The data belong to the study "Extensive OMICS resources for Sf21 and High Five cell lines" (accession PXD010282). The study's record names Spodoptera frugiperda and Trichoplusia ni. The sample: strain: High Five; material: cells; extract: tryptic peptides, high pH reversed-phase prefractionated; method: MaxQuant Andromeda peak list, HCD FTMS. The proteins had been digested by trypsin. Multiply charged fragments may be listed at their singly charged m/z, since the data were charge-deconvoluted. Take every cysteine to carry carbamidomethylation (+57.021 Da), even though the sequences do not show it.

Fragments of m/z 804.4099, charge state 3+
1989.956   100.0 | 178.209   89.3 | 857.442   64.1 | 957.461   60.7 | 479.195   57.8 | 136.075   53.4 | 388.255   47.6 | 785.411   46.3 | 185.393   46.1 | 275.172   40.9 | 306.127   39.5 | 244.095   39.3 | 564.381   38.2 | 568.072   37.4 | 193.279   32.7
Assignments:
- 275.172: y2+ +QK
- 388.255: y3+ +I
- 785.411: y6+ +SFY
- 957.461: y8+ +GD
- 857.442: b8+
- 244.095: internal AGD
- 136.075: immonium Y
Plausible peptides:
  YDGPPLTLLIDQGAGDSFYIQK | weak